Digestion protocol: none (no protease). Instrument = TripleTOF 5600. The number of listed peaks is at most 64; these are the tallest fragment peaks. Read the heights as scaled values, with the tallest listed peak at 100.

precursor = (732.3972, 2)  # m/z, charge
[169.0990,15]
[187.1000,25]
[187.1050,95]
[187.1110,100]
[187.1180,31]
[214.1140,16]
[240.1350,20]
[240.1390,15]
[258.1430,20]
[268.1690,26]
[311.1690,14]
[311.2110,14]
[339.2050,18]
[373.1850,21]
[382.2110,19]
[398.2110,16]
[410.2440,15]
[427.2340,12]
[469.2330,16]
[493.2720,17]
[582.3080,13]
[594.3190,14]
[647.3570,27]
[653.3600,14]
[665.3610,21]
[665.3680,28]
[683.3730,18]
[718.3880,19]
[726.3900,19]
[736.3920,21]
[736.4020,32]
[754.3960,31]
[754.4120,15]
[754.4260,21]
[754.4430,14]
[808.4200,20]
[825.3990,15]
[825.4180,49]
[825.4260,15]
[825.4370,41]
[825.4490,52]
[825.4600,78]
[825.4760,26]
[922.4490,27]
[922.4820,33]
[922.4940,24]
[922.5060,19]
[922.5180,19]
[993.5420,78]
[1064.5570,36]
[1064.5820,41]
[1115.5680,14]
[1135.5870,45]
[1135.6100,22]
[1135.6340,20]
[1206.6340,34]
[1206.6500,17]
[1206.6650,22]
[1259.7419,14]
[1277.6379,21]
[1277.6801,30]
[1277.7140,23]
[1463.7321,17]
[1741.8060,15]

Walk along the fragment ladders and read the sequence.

Given a precursor m/z of 732.3972 and a charge of 2+, the neutral mass equals 1462.780 Da.

b ladder as read from the N-terminus, with a proton (1.007) as the base:
b2 169.0990: +168.0917 = a gap that may be A + P (this step gives no order)
b3 268.1690: +99.0700 = V
b4 339.2050: +71.0360 = A
b5 410.2440: +71.0390 = A
b? 683.3730: +273.1290 = a gap that may be S + W (this step gives no order)
b? 754.4120: +71.0390 = A
b? 825.4490: +71.0370 = A
b? 922.4940: +97.0450 = P
b? 993.5420: +71.0480 = A
b? 1064.5820: +71.0400 = A
b? 1135.6100: +71.0280 = A
b? 1206.6500: +71.0400 = A
b? 1277.6801: +71.0301 = A
The whole peptide (MH+ - H2O) lies 168.10 above the last b ion, matching a gap that may be A + P (this step gives no order)

These singly charged ions give only part of the sequence: (168.0917 Da)VAA(273.1290 Da)AAPAAAAA(168.10 Da).

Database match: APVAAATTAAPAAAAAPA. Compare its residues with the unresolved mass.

- AP: calculated 168.090, observed 168.0917
- ATT: calculated 273.132, observed 273.1290
- PA: calculated 168.090, observed 168.10
The whole peptide comes to 1462.778 Da, against 1462.780 measured.

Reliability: firm, 99%
Peaks accounted for: b2 (169.0990) | y2 (187.1050) | y3-H2O (240.1350) | y3 (258.1430) | b3 (268.1690) | y4-H2O (311.1690) | a4 (311.2110) | b4 (339.2050) | int PAAAA (382.2110) | b5 (410.2440) | b7 (582.3080) | b8-H2O (665.3610) | b8 (683.3730) | b9-H2O (736.4020) | b9 (754.4120) | b10 (825.4490) | b11 (922.4940) | b12 (993.5420) | b13 (1064.5820) | b14 (1135.6100) | b15 (1206.6500) | b16 (1277.6801)